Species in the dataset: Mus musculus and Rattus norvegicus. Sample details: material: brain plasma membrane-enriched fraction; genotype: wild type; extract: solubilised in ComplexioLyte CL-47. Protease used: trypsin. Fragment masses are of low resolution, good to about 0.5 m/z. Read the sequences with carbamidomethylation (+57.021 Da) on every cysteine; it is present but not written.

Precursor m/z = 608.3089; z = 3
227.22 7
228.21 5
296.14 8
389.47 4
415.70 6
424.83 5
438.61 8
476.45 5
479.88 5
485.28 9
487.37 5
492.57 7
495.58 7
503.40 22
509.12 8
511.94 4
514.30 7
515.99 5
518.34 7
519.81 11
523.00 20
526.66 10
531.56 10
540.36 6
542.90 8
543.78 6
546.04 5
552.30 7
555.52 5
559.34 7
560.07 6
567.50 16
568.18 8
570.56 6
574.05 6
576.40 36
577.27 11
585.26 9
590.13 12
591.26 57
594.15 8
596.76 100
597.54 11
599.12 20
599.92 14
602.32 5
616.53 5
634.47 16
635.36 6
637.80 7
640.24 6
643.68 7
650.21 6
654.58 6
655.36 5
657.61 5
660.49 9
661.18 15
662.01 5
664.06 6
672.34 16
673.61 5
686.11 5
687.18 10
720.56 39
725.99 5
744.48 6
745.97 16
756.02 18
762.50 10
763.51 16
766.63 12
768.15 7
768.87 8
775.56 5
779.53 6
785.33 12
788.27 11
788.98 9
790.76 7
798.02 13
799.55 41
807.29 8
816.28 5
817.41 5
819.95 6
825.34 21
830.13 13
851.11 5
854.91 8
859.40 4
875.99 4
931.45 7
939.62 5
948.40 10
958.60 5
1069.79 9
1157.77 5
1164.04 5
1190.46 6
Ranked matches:
1. DNSQNILYLQMNTLR (confidence 99%)
Formula: C77H127N23O26S; Theoretical neutral mass: 1821.9043 Da; Mass error: +0.3 ppm; Bond coverage: 8 of 14; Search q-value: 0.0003
Annotated peaks: 438.61 y7++ | 485.28 y4-H2O | 503.40 y4 | 519.81 y8++ | 531.56 b9++ | 559.34 b5 | 567.50 y9-H2O++ | 576.40 y9++ | 634.47 y5 | 635.36 y5 isotope | 661.18 b11++ | 672.34 b6 | 744.48 y6-H2O | 762.50 y6 | 785.33 b7 | 825.34 b14++ | 948.40 b8